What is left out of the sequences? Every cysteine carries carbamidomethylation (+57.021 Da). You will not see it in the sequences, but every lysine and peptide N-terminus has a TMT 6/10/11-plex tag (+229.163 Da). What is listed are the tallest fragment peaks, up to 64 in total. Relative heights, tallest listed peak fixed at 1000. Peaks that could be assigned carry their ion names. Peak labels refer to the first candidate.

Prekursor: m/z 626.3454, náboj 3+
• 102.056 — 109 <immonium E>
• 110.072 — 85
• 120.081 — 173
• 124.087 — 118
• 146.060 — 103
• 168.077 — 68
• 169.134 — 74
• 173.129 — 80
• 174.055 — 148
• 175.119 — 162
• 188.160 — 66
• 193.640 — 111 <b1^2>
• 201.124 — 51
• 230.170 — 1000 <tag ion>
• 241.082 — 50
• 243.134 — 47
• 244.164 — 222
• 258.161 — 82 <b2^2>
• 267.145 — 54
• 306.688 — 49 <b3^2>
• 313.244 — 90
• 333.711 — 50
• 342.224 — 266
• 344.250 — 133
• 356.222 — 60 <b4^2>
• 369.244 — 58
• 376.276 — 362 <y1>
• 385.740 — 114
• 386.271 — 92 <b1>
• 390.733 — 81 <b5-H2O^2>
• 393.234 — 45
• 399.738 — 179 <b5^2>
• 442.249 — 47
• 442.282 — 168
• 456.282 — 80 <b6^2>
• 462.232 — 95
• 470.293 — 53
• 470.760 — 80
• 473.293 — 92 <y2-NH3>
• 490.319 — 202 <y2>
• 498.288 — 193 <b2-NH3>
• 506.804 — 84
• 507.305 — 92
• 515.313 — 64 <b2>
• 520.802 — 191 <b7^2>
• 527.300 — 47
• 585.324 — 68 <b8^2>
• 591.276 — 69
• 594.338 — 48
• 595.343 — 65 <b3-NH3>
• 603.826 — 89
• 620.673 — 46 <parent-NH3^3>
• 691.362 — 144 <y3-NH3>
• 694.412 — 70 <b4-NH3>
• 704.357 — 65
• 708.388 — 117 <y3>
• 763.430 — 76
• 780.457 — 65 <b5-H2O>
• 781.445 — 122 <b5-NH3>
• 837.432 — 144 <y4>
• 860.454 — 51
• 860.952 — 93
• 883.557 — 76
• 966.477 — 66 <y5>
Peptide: REPVSLEEW[+31.9898]NK
ID confidence: probable
Close rivals: none
Modifications: dioxidation on W9
Formula: C77[13C]8H135N19[15N]2O26
Theoretical neutral mass: 1876.0096 Da
Error: +2.5 ppm
Matched intensity: 52%
Bond coverage: 10 of 10
Protein: TBC1 domain family member 15 (Tbc1d15, Q9CXF4)
Position in protein: 297-307
Taxon: Mus musculus
Measured neutral mass: 1876.014 Da
Residues the ladder does not order: none

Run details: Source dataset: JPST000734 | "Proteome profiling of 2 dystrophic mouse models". Sample organism: Mus musculus. Sample conditions: strain: C57BL/6 background; material: tibialis anterior muscle; health: mixed: healthy and Duchenne muscular dystrophy models; time: 16 weeks of age; multiplexed genotypes: wild type, mdx, mdx52 (3 mice each); fraction: IEF fraction 70. The digesting enzyme was trypsin. Recorded with HCD fragmentation (instrument: Q Exactive).